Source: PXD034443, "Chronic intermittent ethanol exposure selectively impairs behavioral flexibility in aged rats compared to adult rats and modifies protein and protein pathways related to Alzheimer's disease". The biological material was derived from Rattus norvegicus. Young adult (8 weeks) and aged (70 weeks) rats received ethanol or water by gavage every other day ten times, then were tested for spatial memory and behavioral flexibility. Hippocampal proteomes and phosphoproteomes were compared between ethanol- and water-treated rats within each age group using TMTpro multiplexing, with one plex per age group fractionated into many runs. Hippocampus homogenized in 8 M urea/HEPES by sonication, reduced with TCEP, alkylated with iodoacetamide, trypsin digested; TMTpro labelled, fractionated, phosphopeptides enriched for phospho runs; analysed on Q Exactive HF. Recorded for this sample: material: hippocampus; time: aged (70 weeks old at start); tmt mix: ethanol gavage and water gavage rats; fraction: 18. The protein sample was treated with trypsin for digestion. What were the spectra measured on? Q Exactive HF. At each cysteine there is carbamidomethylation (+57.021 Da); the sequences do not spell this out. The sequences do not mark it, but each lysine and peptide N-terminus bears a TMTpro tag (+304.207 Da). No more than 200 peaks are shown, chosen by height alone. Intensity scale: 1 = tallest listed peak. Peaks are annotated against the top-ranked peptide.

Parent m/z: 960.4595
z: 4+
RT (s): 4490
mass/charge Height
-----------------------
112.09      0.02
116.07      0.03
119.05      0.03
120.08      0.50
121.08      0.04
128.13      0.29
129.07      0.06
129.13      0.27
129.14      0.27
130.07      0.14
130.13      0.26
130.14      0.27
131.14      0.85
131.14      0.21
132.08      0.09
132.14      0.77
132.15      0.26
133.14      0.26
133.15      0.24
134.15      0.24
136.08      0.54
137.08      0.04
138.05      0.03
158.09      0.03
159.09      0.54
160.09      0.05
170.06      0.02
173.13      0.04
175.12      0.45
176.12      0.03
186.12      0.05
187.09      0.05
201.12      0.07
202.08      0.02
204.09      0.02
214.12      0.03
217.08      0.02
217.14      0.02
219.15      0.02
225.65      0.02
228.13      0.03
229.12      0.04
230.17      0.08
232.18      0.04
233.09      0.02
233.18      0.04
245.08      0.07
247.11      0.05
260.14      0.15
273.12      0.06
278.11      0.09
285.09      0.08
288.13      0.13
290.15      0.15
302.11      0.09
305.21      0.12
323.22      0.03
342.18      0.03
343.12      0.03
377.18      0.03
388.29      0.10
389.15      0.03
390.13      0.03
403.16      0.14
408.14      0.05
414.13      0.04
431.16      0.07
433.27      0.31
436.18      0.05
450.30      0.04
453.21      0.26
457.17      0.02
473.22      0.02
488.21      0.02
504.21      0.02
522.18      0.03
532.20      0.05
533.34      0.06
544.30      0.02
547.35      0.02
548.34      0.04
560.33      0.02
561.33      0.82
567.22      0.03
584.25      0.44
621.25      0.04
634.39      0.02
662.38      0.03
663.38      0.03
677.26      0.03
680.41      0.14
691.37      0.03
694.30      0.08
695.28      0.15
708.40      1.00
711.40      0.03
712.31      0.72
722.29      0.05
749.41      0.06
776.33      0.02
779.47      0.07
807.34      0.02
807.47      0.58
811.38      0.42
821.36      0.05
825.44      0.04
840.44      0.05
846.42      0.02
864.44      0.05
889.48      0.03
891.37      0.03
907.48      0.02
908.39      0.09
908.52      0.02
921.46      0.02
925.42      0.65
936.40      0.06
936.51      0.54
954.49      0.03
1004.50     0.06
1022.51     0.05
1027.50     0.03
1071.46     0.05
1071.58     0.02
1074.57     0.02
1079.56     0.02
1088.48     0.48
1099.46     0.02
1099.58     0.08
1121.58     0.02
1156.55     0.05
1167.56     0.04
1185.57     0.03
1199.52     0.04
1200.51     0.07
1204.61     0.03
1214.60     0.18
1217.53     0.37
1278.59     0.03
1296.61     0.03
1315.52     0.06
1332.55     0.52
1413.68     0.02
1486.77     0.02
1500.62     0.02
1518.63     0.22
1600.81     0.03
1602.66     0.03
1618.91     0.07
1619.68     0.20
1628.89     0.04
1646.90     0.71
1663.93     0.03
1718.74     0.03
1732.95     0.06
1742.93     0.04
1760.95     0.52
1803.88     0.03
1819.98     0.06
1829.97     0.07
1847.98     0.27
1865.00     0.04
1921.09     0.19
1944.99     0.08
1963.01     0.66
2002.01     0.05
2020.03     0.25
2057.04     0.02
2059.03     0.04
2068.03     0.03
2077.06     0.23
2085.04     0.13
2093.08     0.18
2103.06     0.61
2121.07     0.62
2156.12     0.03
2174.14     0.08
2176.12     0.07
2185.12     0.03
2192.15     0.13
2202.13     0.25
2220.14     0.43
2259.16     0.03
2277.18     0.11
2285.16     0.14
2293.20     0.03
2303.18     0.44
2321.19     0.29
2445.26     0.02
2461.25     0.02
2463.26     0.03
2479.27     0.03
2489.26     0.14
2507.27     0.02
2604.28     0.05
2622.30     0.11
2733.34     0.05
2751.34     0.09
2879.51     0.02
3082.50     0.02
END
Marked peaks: 175.12 -> y1 +R, 290.15 -> y2 +D, 453.21 -> y3 +Y, 584.25 -> y4 +M, 712.31 -> y5 +Q, 811.38 -> y6 +V, 925.42 -> y7 +N, 1088.48 -> y8 +Y, 1217.53 -> y9 +E, 1332.55 -> y10 +D, 1518.63 -> y11 +W, 1619.68 -> y12 +T, 1718.74 -> y13 +V, 433.27 -> b1 +Q, 561.33 -> b2 +Q, 708.40 -> b3 +F, 807.47 -> b4 +V, 936.51 -> b5 +E, 1099.58 -> b6 +Y, 1214.60 -> b7 +D, 1646.90 -> b8 +K, 1760.95 -> b9 +N, 1847.98 -> b10 +S, 1963.01 -> b11 +D, 2020.03 -> b12 +G, 2121.07 -> b13 +T, 2220.14 -> b14 +V, 2321.19 -> b15 +T, 2507.27 -> b16 +W, 2622.30 -> b17 +D, 2751.34 -> b18 +E, 158.09 -> y1-NH3, 273.12 -> y2-NH3, 436.18 -> y3-NH3, 567.22 -> y4-NH3, 694.30 -> y5-H2O, 695.28 -> y5-NH3, 908.39 -> y7-NH3, 1071.46 -> y8-NH3, 1199.52 -> y9-H2O, 1200.51 -> y9-NH3, 1315.52 -> y10-NH3, 1500.62 -> y11-H2O, 1602.66 -> y12-NH3, 544.30 -> b2-NH3, 691.37 -> b3-NH3, 1628.89 -> b8-H2O, 1742.93 -> b9-H2O, 1829.97 -> b10-H2O, 1944.99 -> b11-H2O, 2002.01 -> b12-H2O, 2103.06 -> b13-H2O, 2202.13 -> b14-H2O, 2303.18 -> b15-H2O, 2489.26 -> b16-H2O, 2604.28 -> b17-H2O, 2733.34 -> b18-H2O, 533.34 -> a2, 680.41 -> a3, 779.47 -> a4, 1071.58 -> a6, 1618.91 -> a8, 1732.95 -> a9, 1819.98 -> a10, 2093.08 -> a13, 2192.15 -> a14, 2293.20 -> a15, 2479.27 -> a16, 173.13 -> TV-CO internal, 186.12 -> NV-CO internal, 201.12 -> TV internal, 202.08 -> NS internal, 214.12 -> NV internal, 217.08 -> DE-CO internal, 228.13 -> VQ internal, 229.12 -> VE internal, 245.08 -> DE internal, 260.14 -> TW-CO internal, 278.11 -> YN internal, 288.13 -> TW internal, 302.11 -> WD internal, 342.18 -> NVQ internal, 377.18 -> YNV internal, 390.13 -> EYD-H2O internal, 403.16 -> TWD internal, 408.14 -> EYD internal, 431.16 -> WDE internal, 473.22 -> NVQM internal, 522.18 -> DEYN internal, 532.20 -> TWDE internal, 547.35 -> KN internal, 548.34 -> DK internal, 634.39 -> KNS internal, 662.38 -> DKN internal, 711.40 -> YDK internal, 749.41 -> DKNS internal, 825.44 -> YDKN internal, 840.44 -> EYDK internal, 112.09 -> immonium R-NH3, 120.08 -> immonium F, 136.08 -> immonium Y, 159.09 -> immonium W, 305.21 -> cleaved tag, 128.13 -> tag reporter, 129.13 -> tag reporter, 129.14 -> tag reporter, 130.13 -> tag reporter, 130.14 -> tag reporter, 131.14 -> tag reporter, 131.14 -> tag reporter, 132.14 -> tag reporter, 132.15 -> tag reporter, 133.14 -> tag reporter, 133.15 -> tag reporter, 134.15 -> tag reporter, 121.08 -> immonium F 13C, 137.08 -> immonium Y 13C, 160.09 -> immonium W 13C, 176.12 -> y1 13C, 663.38 -> DKN internal 13C
Best match: QQFVEYDKNSDGTVTWDEYNVQMYDR
Chance of being right: 0.99
Mods: only the fixed ones | Molecular formula: C157[13C]14H250N38[15N]4O56S | Explained intensity: 87% | Cleavages seen: 25 of 25 | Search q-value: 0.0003 | Measured neutral mass: 3837.809 Da | Residues whose order the peaks leave open: none